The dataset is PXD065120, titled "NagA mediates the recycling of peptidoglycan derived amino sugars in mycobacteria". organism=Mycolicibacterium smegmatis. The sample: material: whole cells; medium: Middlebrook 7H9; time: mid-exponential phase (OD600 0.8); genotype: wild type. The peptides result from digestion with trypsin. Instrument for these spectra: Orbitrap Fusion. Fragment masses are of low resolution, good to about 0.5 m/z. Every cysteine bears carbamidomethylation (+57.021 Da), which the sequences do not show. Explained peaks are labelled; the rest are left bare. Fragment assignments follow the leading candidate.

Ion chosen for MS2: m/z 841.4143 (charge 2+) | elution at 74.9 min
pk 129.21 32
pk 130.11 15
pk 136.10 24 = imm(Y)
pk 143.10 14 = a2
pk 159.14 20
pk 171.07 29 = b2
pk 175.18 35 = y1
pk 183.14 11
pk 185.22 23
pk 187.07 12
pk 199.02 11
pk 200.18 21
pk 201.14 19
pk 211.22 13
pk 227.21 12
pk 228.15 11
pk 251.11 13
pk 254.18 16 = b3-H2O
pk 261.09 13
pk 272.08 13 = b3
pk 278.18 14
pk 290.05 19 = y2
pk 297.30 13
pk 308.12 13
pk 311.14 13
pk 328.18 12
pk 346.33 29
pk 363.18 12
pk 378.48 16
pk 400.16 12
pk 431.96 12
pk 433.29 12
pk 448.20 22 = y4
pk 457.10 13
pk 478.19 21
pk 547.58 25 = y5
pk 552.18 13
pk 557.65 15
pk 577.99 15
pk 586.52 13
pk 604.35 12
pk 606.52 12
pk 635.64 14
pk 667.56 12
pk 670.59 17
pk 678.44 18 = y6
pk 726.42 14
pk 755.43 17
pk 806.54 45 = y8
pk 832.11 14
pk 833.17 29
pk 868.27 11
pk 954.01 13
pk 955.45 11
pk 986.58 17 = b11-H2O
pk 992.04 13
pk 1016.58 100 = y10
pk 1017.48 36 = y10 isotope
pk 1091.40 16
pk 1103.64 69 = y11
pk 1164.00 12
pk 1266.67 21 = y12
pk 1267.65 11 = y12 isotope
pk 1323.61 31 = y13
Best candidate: GLTSGYSPLGAMVASDR
Reliability: 99%
Modified residues: none; Elemental formula: C71H116N20O25S; Monoisotopic mass: 1680.8141 Da; Precursor error: -0.0 ppm; Matched intensity: 44%; Bond coverage: 12 of 16; Order not shown by the fragments: G1-L2, P8-L9, G10-A11, A14-S15